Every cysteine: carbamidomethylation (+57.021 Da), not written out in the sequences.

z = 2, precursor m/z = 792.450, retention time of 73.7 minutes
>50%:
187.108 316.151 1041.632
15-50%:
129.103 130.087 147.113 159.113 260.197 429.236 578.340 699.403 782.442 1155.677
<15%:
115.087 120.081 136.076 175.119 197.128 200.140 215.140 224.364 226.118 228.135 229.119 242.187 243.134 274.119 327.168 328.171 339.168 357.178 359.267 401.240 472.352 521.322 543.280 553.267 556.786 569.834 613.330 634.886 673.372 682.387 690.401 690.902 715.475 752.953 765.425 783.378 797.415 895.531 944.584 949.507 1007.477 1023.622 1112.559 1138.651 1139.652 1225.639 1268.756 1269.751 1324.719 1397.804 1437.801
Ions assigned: y1-H2O 129.10, y1-NH3 130.09, y1 147.11, a2 159.11, b2 187.11, int. LN-CO 200.14, int. EL-CO 215.14, int. LN 228.14, int. VE 229.12, y2-H2O 242.19, int. EL 243.13, y2 260.20, b3 316.15, int. PTQ 327.17, int. ELN-H2O 339.17, int. ELN 357.18, y3 359.27, a4 401.24, b4 429.24, y4 472.35, y9^2+ 521.32, b5 543.28, b10^2+ 556.79, y10-NH3^2+ 569.83, y10^2+ 578.34, b11^2+ 613.33, y11^2+ 634.89, y12-H2O^2+ 690.40, y12-NH3^2+ 690.90, y12^2+ 699.40, y6 715.48, y8 944.58, y9-H2O 1023.62, y9 1041.63, b10 1112.56, y10-NH3 1138.65, y10 1155.68, b11 1225.64, y11 1268.76, y11 isotope 1269.75, b12 1324.72, y12 1397.80, b13 1437.80
Peptide candidates:
1) SVELNPTQKDLVLK (90%)
Modifications: none
Molecular formula: C70H122N18O23

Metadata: Species sampled: Homo sapiens. The sample: strain: K562; material: nuclear fraction; extract: total protein; method: nanoLC-MS/MS Q Exactive Plus, data-dependent. For digestion, trypsin was used. Peptide fragmentation: HCD.